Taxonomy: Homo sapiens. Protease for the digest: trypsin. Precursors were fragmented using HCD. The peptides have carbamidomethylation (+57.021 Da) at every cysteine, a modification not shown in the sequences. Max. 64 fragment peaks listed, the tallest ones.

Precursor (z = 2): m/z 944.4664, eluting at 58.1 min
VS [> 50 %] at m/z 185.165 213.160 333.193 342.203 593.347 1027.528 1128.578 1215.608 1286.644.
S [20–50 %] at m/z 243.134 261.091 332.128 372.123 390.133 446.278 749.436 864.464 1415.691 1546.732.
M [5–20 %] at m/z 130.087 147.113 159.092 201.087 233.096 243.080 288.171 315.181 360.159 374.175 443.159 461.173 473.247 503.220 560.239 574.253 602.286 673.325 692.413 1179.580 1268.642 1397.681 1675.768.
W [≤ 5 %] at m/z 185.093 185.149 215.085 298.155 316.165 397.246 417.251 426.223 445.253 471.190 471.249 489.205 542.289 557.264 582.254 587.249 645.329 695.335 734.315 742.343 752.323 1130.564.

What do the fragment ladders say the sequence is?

Precursor neutral mass is 1886.918 Da (m/z 944.4664, charge state 2+).

y series (read from the C-terminus; start 19.018, water plus a proton):
y1 147.113: +128.095 = K
y2 333.193: +186.080 = W
y3 446.278: +113.085 = L/I
y4 593.347: +147.069 = F
y5 692.413: +99.066 = V
y6 749.436: +57.023 = G
y7 864.464: +115.028 = D
y8 1027.528: +163.064 = Y
y9 1128.578: +101.050 = T
y10 1215.608: +87.030 = S
y11 1286.644: +71.036 = A
y12 1415.691: +129.047 = E
y13 1546.732: +131.041 = M
y14 1675.768: +129.036 = E
Final y -> MH+: 212.16 = perhaps L/I + V (order unknown)

b ladder, starting at 1.007 for a proton, read from the N-terminus:
b2 213.160: +212.153 = perhaps L/I + V (order unknown)
b3 342.203: +129.043 = E
b4 473.247: +131.044 = M
b5 602.286: +129.039 = E
b6 673.325: +71.039 = A

Partial sequence: [212.153 Da]EMEASTYDGVFLWK. L is written for L/I.

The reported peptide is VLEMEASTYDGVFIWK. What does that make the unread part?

212.153 = VL (calculated 212.152)
Its calculated mass is 1886.912 Da, and the precursor gives 1886.918.

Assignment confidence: firm
Peak assignments:
| m/z | ion |
|---|---|
| 130.087 | y(1)-NH3 |
| 147.113 | y(1) |
| 159.092 | Imm-W |
| 185.165 | a(2) |
| 201.087 | internal EA |
| 213.160 | b(2) |
| 233.096 | internal EM-CO |
| 243.080 | internal EM-H2O |
| 243.134 | internal LE |
| 261.091 | internal EM |
| 315.181 | y(2)-H2O |
| 316.165 | y(2)-NH3 |
| 332.128 | internal MEA |
| 333.193 | y(2) |
| 342.203 | b(3) |
| 372.123 | internal EME-H2O |
| 374.175 | internal LEM |
| 390.133 | internal EME |
| 417.251 | internal GVFI |
| 446.278 | y(3) |
| 461.173 | internal EMEA |
| 473.247 | b(4) |
| 503.220 | internal LEME |
| 593.347 | y(4) |
| 602.286 | b(5) |
| 645.329 | a(6) |
| 673.325 | b(6) |
| 692.413 | y(5) |
| 742.343 | b(7)-H2O |
| 749.436 | y(6) |
| 864.464 | y(7) |
| 1027.528 | y(8) |
| 1128.578 | y(9) |
| 1215.608 | y(10) |
| 1268.642 | y(11)-H2O |
| 1286.644 | y(11) |
| 1397.681 | y(12)-H2O |
| 1415.691 | y(12) |
| 1546.732 | y(13) |
| 1675.768 | y(14) |